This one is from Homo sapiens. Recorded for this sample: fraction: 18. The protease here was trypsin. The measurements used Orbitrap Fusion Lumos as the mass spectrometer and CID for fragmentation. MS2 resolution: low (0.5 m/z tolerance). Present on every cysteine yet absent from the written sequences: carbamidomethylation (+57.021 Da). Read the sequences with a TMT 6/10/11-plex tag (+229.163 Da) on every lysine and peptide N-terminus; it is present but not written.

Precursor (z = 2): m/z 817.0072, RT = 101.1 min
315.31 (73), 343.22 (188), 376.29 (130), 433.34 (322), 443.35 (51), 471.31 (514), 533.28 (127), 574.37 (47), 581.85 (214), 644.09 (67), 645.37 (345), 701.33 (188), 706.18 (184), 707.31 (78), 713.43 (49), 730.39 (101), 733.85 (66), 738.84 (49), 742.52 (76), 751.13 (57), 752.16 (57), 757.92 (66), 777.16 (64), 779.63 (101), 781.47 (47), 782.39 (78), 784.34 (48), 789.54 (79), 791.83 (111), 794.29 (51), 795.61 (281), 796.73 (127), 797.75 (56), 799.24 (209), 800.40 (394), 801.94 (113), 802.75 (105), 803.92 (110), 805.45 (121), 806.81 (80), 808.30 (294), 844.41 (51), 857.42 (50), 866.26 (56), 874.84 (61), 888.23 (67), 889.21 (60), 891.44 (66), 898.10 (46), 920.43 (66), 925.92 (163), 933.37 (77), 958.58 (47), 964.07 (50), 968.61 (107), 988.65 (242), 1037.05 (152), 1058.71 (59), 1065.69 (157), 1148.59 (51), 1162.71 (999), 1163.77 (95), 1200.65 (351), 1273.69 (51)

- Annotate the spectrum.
    376.29 y1
  433.34 y2
  645.37 y4
  968.61 y7
  1065.69 y8
  533.28 y8(2+)
  1162.71 y9
  581.85 y9(2+)
  343.22 b1
  471.31 b2
  988.65 b7
  1200.65 b9
  1273.69 y10-NH3
  315.31 a1
  443.35 a2
  808.30 precursor-H2O(2+)
  1163.77 y9 M+1

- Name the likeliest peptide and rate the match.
  LQPPPLLPDGK (firm)